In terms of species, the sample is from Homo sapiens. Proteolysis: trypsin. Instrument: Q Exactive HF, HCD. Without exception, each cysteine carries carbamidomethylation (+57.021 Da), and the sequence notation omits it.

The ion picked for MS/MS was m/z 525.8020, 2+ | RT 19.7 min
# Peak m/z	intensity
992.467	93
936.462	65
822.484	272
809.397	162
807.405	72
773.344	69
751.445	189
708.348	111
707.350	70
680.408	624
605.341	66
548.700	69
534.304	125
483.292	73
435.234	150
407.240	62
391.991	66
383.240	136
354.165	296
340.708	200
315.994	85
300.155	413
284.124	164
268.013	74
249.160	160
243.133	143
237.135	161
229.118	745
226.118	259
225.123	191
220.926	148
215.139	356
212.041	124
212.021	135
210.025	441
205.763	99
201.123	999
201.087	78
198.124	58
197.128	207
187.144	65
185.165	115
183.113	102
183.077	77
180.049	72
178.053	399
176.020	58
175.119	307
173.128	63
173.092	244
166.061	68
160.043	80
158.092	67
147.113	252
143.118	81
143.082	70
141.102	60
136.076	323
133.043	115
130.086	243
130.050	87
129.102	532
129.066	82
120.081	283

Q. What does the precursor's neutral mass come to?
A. The expression (m/z − 1.00728) × 2 evaluates to 1049.589 Da.

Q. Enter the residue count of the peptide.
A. Length: 10 residues.

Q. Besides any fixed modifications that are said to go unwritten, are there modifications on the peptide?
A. No modification to report.

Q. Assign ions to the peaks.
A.
147.113	y1
383.240	y3
680.408	y6
340.708	y6++
751.445	y7
822.484	y8
229.118	b2
300.155	b3
129.102	y1-H2O
130.086	y1-NH3
201.123	a2
435.234	internal PSLH
534.304	internal PSLHV

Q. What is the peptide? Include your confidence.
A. {"DLAAPSLHVK": "99%"}

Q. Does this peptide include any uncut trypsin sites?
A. Count: 0.